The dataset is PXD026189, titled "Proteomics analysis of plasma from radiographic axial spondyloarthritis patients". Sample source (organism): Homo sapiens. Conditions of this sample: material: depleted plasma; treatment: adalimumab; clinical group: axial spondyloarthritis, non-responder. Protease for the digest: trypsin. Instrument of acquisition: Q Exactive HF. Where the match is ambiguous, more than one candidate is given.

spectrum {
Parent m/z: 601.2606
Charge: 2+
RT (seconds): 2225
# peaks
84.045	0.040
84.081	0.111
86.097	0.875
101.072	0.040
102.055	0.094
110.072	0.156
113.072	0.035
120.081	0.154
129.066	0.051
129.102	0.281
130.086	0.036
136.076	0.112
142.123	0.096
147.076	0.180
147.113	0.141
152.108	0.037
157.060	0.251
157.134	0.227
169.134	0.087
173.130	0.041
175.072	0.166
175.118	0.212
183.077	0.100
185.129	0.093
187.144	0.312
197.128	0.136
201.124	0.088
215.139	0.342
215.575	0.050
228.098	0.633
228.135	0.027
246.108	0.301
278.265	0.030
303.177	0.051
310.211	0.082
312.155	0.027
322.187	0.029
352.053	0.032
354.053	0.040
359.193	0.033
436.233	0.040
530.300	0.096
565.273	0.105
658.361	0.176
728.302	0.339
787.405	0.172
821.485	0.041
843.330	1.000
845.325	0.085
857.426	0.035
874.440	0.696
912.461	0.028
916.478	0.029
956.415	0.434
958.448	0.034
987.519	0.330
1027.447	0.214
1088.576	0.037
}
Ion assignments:
y1 +R 175.118
y2 +F 322.187
y3 +N 436.233
y4 +E 565.273
y5 +M[Dioxidation] 728.302
y6 +D 843.330
y7 +L 956.415
y8 +A 1027.447
b2 +SS 175.072
b3 +A 246.108
b4 +L 359.193
b2-H2O 157.060
b3-H2O 228.098
a2 147.076
internal AL-CO 157.134
internal AL 185.129
imm(E-H2O) 84.045
imm(L/I) 86.097
imm(E) 102.055
imm(F) 120.081
Leading candidate: SSALDM[Dioxidation]ENFR
Probability correct: 0.90
PTMs: dioxidation on M6
Formula: C48H76N14O20S
Precursor mass error: -1.2 ppm
Matched intensity: 56%
Bond coverage: 8 of 9
Protein's organism: Homo sapiens
Precursor neutral mass: 1200.507 Da
Order not fixed by the main ion series: none